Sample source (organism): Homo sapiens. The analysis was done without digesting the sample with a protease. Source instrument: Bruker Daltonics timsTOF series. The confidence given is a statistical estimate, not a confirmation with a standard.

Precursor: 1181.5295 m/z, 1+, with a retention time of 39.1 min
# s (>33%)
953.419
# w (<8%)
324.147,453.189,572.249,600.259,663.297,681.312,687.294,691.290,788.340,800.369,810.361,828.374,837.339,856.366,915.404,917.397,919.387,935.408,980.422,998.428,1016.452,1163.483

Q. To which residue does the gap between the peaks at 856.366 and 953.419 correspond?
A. Gap of 97.053 observed, consistent with residue mass 97.053 for proline (P).

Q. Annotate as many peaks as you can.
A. int PPEE 453.189; int PPEEF 600.259; b6-H2O+ 663.297; b6+ 681.312; int PPEEFS 687.294; int PEEFST 691.290; a7+ 800.369; b7-H2O+ 810.361; b7+ 828.374; y7+ 856.366; b8+ 915.404; y8-H2O+ 935.408; y8+ 953.419; b9+ 1016.452

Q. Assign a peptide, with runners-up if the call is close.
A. EVPPEEFSTF, probability 99%

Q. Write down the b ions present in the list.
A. b6, b7, b8 and b9.